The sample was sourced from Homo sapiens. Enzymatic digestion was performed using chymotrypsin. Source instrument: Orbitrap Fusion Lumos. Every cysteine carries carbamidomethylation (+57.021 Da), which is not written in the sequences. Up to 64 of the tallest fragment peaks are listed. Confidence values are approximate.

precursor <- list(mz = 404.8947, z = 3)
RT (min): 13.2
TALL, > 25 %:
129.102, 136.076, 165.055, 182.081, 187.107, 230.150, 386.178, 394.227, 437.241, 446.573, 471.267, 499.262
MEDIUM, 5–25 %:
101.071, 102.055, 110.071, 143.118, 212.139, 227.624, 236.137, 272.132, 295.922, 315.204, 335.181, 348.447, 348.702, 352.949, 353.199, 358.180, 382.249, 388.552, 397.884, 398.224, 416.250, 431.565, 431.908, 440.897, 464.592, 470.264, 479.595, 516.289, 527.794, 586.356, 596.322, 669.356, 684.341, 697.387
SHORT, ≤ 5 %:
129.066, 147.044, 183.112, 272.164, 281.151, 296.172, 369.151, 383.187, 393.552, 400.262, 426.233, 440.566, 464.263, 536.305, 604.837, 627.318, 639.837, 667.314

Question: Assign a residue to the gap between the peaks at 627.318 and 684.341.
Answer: A gap of 57.023 fits glycine (G), residue mass 57.021.

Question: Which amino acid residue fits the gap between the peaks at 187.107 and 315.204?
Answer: The spacing comes out at 128.097. That corresponds to lysine (K), residue mass 128.095.

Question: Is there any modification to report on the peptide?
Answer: No, there is none to report.

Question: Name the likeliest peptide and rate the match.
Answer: {"RDNIQGITKPA": "secure"}

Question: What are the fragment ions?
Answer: 187.107 y2, 315.204 y3, 416.250 y4, 586.356 y6, 272.132 b2, 386.178 b3, 499.262 b4, 627.318 b5, 684.341 b6, 697.387 y7-17, 348.702 y7-18(2+), 369.151 b3-17, 667.314 b6-17, 358.180 a3, 471.267 a4, 101.071 immonium Q

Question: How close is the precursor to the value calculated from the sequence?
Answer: Theoretical m/z = 404.8947, thus error = 0.0 ppm.

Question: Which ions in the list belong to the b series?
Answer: b2, b3, b4, b5 and b6.

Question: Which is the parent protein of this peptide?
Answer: Histone H4 (H4C1, P62805), residues 24 to 34.

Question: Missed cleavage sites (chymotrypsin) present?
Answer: No, none.